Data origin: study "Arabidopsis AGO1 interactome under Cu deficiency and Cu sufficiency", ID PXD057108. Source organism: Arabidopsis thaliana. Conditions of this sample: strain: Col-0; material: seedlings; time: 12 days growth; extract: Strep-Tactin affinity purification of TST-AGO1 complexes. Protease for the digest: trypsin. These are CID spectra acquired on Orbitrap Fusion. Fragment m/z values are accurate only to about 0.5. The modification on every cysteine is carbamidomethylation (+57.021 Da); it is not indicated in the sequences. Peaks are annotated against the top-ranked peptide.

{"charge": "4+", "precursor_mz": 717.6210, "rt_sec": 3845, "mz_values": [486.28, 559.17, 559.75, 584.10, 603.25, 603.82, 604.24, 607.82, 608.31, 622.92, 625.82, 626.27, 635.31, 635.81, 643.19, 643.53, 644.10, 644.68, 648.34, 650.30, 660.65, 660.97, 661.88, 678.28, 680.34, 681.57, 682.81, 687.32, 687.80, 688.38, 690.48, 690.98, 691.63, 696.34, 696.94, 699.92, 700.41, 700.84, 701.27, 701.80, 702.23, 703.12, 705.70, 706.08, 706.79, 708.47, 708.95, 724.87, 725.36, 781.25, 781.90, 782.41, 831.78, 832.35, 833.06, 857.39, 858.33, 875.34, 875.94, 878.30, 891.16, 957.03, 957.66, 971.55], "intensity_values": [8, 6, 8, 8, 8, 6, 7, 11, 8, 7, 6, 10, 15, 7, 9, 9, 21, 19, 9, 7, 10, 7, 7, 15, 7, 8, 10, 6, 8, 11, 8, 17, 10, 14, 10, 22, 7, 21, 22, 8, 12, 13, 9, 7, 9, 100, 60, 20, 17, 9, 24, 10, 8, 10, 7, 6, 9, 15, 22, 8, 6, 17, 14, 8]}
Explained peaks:
mz,ion
724.87,y12^2
971.55,b9
875.94,b16^2 or y15^2
Ranked matches:
- VPIICTGN[+0.9840]DFSTLYAPLIRDGRMEK, probability 30%
- VPIICTGNDFSTLYAPLIRDGRMEK at M+1, probability 25%
- VPIICTGNDFSTLYAPLIRDGR[+0.9840]MEK, probability 15%